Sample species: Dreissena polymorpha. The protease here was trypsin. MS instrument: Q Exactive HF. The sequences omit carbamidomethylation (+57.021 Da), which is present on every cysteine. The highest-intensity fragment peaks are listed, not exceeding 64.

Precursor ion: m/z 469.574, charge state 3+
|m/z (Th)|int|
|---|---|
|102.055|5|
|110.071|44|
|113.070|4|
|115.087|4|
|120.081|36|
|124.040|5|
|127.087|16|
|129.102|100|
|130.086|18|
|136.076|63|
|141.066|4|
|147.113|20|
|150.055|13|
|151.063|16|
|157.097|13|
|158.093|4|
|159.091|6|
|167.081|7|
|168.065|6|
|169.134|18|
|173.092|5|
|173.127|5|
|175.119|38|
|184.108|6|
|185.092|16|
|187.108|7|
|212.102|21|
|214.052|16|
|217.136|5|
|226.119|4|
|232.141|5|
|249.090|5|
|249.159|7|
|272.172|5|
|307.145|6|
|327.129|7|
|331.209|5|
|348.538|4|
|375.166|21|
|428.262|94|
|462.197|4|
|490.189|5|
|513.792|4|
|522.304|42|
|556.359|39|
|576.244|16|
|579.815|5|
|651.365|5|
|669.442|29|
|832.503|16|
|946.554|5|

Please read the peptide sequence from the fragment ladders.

Precursor m/z 469.574 at 3+ works out to 1405.700 Da neutral mass.

Starting from water plus a proton (19.018), the y series reads from the C-terminus:
y1 175.119: +156.101 = R
y2 232.141: +57.022 = G
y3 331.209: +99.068 = V
y4 428.262: +97.053 = P
y5 556.359: +128.097 = K
y6 669.442: +113.083 = L/I
y7 832.503: +163.061 = Y
y8 946.554: +114.051 = N
From the final y ion to the full peptide (MH+): 460.15 = a gap of unknown composition

Partial sequence: <460.15>NYLKPVGR. Read L as L or I.

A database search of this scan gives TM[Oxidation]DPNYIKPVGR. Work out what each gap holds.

TM[Oxidation]DP weighs 460.163, for the gap of 460.15.
Its calculated mass is 1405.702 Da, and the precursor gives 1405.700.

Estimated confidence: 99%
Fragment matches:
129.102 internal VG-CO
136.076 imm(Y)
157.097 internal VG
158.093 y1-NH3+
175.119 y1+
184.108 internal PN-CO
185.092 b2-CH4SO+
212.102 internal PN
232.141 y2+
249.090 b2+
327.129 internal DPN
331.209 y3+
348.538 y9+++
375.166 internal PNY
428.262 y4+
513.792 y9-NH3++
522.304 y9++
556.359 y5+
579.815 y10++
669.442 y6+
832.503 y7+
946.554 y8+